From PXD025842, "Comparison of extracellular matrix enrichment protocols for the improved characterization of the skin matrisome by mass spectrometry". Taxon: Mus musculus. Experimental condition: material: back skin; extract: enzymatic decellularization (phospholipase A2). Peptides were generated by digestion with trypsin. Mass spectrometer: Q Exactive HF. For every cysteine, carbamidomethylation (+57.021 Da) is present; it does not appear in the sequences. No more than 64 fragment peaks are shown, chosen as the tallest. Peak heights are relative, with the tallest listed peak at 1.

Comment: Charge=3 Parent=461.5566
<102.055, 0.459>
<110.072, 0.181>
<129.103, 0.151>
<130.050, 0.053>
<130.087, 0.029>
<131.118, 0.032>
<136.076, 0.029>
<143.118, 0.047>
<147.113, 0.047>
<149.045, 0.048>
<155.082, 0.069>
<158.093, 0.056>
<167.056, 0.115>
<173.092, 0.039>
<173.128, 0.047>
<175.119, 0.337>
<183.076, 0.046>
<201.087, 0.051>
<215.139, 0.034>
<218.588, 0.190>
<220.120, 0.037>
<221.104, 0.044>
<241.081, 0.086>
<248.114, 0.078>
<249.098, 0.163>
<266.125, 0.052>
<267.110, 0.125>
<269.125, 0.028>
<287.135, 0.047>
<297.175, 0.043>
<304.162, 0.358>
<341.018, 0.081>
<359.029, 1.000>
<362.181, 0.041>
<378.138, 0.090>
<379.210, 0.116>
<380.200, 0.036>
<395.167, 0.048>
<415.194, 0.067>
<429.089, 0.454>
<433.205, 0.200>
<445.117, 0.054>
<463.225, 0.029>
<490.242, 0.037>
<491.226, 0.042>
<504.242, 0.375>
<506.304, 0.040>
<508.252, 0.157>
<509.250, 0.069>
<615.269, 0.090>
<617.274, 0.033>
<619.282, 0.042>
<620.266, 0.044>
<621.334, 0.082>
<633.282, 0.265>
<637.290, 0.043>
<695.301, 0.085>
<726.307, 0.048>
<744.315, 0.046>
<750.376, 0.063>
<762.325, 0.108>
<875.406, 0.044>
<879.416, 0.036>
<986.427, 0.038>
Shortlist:
  IQHELEEAEER 0.50
  LQHELEEAEER 0.50
Precursor neutral mass: 1381.648 Da
Ions assigned, assuming the first:
imm(E)	102.055
imm(H)	110.072
y1-NH3	158.093
y1	175.119
y2-NH3	287.135
y2	304.162
b3-NH3	362.181
b3	379.210
int. QHE	395.167
y3-H2O	415.194
y3	433.205
b4-H2O	490.242
b4-NH3	491.226
y4	504.242
b4	508.252
y5-H2O	615.269
b5	621.334
y5	633.282
y6-H2O	744.315
b6	750.376
y6	762.325
y7	875.406
b7	879.416